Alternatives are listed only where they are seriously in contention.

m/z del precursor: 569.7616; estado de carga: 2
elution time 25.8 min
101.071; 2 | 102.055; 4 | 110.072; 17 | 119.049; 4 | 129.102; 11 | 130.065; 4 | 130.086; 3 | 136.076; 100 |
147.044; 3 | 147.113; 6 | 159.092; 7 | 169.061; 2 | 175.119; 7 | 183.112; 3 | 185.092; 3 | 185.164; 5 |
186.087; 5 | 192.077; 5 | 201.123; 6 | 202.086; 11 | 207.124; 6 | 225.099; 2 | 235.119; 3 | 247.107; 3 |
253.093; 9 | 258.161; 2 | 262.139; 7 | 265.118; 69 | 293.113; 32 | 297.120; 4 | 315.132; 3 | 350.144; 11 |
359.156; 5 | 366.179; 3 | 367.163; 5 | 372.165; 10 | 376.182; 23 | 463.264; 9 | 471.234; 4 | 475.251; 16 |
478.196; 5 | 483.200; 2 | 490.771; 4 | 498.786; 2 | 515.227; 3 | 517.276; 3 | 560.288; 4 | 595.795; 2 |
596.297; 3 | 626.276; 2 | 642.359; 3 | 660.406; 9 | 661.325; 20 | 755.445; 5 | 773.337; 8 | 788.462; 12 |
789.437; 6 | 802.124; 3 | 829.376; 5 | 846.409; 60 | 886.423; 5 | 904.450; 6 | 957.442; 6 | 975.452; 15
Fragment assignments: imm Q 101.071; imm E 102.055; y1-H2O 129.102; y1-NH3 130.086; imm Y 136.076; y1 147.113; imm W 159.092; int(GQ) 186.087; y2 262.139; a2 265.118; b2 293.113; int(EGQ-H2O) 297.120; int(EGQ) 315.132; y3-NH3 359.156; int(GQW) 372.165; y3 376.182; int(GQWV) 471.234; y4 475.251; b4 478.196; int(WVND) 515.227; y5 661.325; y7-NH3 829.376; y7 846.409; y8-H2O 957.442; y8 975.452
Best match: YEGQWVNDK
Posterior probability: 0.99
Modifications: none
Chemical formula: C51H71N13O17
Monoisotopic mass: 1137.5091 Da
Precursor error: -0.4 ppm
Intensity explained: 68%
Bonds covered: 7 of 8
Residues the ladder does not order: G3-Q4

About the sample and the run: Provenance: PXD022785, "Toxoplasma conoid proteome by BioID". The sample comes from Toxoplasma gondii RH. About 2 billion tachyzoites given 150 µM biotin for 24 h, lysed in RIPA, streptavidin magnetic bead enrichment, on-bead trypsin digestion, C18 desalting; nano-UPLC C18 30-min gradient, Q Exactive DDA top-20 HCD, positive mode. Recorded for this sample: strain: RH Δku80 TATi; material: tachyzoites; treatment: biotin; dose: 150 µM; time: 24 h; medium: ED1 medium in human foreskin fibroblasts; extract: streptavidin pulldown. Digest: trypsin. Instrument for these spectra: Q Exactive.